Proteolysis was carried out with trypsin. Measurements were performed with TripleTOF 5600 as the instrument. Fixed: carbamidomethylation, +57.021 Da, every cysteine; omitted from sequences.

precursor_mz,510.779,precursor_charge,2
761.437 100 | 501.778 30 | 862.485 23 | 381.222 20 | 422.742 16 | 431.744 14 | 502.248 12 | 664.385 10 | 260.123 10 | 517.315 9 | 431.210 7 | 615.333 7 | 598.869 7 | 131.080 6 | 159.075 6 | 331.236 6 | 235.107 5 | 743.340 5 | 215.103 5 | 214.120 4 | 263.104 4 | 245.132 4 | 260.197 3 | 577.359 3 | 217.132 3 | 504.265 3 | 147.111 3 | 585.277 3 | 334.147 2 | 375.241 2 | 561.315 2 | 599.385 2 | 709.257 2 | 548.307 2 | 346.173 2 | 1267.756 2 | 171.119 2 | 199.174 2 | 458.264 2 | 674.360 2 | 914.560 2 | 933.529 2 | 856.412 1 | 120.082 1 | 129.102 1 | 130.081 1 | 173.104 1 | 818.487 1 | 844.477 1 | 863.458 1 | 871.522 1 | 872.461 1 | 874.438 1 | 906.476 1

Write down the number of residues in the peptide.
Residue count: 9.

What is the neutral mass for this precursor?
In daltons, 1019.543, from (m/z − 1.00728) × 2.

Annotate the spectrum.
y(1) +K 147.111 | y(2) +I 260.197 | y(3) +A 331.236 | y(4) +W 517.315 | y(5) +F 664.385 | y(6) +P 761.437 | y(6)^2+ 381.222 | y(7) +T 862.485 | y(7)^2+ 431.744 | y(8) +A 933.529 | b(2) +SA 159.075 | b(3) +T 260.123 | b(8) 874.438 | y(1)-H2O 129.102 | y(7)-H2O 844.477 | y(7)-H2O^2+ 422.742 | y(8)-H2O^2+ 458.264 | b(7)-H2O 743.340 | a(2) 131.080 | parent-H2O^2+ 501.778 | internal PFW 431.210 | internal PFWA 502.248 | internal PFWAI 615.333 | Imm-F 120.082

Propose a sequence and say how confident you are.
SATPFWAIK, secure, 99%